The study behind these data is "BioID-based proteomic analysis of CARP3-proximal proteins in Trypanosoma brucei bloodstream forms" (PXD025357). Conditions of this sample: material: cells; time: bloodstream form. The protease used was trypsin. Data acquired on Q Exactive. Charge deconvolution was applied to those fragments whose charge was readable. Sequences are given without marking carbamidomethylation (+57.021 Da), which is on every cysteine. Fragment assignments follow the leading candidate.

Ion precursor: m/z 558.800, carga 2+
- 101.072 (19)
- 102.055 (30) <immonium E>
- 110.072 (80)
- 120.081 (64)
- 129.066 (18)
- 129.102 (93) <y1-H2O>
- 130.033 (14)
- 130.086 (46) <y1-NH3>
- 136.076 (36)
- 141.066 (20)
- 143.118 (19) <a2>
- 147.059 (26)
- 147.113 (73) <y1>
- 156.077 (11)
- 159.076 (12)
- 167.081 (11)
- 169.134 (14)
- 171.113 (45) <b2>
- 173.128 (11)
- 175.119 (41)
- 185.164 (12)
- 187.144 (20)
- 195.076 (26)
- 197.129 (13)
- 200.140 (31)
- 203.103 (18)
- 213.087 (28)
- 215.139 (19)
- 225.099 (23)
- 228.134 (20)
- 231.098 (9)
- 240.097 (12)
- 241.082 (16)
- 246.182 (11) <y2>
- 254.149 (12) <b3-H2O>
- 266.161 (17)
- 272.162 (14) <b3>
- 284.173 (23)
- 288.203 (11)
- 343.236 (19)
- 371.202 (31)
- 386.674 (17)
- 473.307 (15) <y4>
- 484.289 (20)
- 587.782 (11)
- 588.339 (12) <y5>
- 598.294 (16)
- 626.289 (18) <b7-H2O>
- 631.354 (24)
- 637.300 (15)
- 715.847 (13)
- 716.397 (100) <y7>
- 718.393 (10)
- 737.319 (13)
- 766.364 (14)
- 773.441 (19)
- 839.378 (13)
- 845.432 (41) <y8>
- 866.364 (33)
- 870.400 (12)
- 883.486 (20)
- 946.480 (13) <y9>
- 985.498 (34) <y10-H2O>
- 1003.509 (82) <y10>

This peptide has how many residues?
11 residues in total.

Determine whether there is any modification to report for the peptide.
No, nothing to report.

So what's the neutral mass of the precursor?
It is 1115.585 Da, since (m/z − 1.00728) × 2 gives that value.

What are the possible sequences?
IGTEGADNLVK (99%)

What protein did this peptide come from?
Acidic phosphatase, putative (Tb05.30F7.630, Q57VF1), residues 54 to 64.